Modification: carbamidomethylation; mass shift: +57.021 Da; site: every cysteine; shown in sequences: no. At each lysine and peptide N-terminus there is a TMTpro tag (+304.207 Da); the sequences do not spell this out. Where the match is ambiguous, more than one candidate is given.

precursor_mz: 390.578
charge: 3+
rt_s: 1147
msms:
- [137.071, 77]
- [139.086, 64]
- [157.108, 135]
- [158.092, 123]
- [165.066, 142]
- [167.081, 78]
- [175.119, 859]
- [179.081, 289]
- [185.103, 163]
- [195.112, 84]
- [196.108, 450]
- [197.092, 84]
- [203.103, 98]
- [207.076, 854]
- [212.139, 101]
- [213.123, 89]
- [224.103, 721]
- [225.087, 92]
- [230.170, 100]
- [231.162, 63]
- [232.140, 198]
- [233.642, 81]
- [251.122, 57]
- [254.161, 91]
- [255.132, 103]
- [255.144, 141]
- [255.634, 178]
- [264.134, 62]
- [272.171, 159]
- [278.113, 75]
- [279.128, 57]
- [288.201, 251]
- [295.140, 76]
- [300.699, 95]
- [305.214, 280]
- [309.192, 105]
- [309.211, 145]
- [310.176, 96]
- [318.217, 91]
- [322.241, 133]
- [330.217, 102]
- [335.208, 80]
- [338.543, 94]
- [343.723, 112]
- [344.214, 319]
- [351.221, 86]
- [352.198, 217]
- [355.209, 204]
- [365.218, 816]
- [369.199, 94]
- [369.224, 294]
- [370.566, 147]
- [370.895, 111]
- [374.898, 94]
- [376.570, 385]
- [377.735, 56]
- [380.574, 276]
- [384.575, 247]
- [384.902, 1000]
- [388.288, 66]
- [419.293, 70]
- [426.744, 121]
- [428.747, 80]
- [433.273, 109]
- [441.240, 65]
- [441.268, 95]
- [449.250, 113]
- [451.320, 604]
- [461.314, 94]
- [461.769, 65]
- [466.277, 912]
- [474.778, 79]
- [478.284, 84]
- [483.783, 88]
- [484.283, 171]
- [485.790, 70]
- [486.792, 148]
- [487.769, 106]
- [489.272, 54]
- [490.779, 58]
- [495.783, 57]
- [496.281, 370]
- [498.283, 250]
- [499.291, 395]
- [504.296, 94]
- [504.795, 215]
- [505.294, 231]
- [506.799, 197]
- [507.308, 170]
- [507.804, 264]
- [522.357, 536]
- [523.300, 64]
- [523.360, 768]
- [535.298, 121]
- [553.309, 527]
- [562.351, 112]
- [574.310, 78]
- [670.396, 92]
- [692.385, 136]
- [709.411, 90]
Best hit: RRSPPPR
Certainty: confident
Chemical formula: C44[13C]7H89N17[15N]2O12 | Bond coverage: 6 of 6 | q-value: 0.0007
Fragment annotation:
157.108: y1-H2O+
158.092: y1-NH3+
175.119: y1+
231.162: b1++
233.642: y4++
254.161: y2-H2O+
255.144: y2-NH3+
272.171: y2+
300.699: b2-NH3++
305.214: tag ion
309.211: b2++
343.723: b3-H2O++
344.214: b3-NH3++
352.198: y3-NH3+
355.209: y6++
369.224: y3+
384.575: prec-H2O+++
384.902: prec-NH3+++
441.268: b5-NH3++
449.250: y4-NH3+
461.314: b1+
466.277: y4+
535.298: y5-H2O+
553.309: y5+
692.385: y6-NH3+
709.411: y6+

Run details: This sample is of Homo sapiens origin. The digest was prepared with trypsin. Acquired on Orbitrap Ascend with HCD.